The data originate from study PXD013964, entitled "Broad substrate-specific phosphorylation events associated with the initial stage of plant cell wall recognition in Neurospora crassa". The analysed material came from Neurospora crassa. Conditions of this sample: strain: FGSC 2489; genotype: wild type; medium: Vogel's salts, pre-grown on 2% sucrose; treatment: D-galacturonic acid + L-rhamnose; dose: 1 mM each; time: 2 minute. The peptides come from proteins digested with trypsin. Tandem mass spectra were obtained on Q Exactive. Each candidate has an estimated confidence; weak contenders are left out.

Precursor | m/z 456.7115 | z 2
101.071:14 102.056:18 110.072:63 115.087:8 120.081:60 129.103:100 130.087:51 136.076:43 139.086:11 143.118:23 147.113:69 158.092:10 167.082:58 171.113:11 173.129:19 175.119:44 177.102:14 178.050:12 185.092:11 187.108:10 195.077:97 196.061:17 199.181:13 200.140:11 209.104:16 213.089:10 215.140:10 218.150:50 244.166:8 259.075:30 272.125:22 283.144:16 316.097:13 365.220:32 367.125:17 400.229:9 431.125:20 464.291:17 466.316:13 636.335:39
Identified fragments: 147.113 (y1), 218.150 (y2), 365.220 (y3), 464.291 (y4), 636.335 (y6), 129.103 (y1-H2O), 130.087 (y1-NH3), 200.140 (y2-H2O), 213.089 (b2-CH4SO), 259.075 (b2-H2O), 316.097 (b3-H2O), 431.125 (b4-H2O), 102.056 (a1), 272.125 (internal GDV), 120.081 (F immonium)
Leading candidate: EM(+15.99)GDVFAK
Probability: 0.99
Formula: C39H61N9O14S
Taxon: Neurospora crassa
Order taken from the database: E1-M2, G3-D4